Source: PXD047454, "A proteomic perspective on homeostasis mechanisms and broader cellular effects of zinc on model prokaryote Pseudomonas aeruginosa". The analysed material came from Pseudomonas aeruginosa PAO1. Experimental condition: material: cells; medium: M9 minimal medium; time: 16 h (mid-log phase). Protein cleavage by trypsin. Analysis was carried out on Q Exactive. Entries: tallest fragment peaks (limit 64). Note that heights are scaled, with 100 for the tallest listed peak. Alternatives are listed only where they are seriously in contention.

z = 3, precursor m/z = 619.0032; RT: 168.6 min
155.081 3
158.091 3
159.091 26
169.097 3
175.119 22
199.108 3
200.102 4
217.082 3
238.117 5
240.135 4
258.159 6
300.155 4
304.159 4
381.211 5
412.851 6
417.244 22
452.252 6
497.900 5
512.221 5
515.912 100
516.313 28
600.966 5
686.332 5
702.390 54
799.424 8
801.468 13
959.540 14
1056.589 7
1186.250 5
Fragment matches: {"175.119": "y1 +R", "304.159": "y2 +E", "417.244": "y3 +I", "516.313": "y4 +V", "702.390": "y5 +W", "801.468": "y6 +V", "959.540": "y8 +GT", "1056.589": "y9 +P", "169.097": "b2 +AP", "686.332": "b7", "799.424": "b8 +L", "158.091": "y1-NH3", "452.252": "b5-H2O", "155.081": "int PG", "199.108": "int PT", "217.082": "int SE", "159.091": "immonium W"}
Likeliest peptide: APTSISELPGTVWVIER
Conf.: almost certain
Modifications: none
Molecular formula: C84H135N21O26
Calculated mass: 1853.9887 Da
Precursor error: -0.5 ppm
Explained intensity: 59%
Cleavages seen: 10 of 16
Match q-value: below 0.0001
Protein: Ferric aerobactin receptor (PA4675, Q9HVC0)
Position in protein: 43-59
Species: Pseudomonas aeruginosa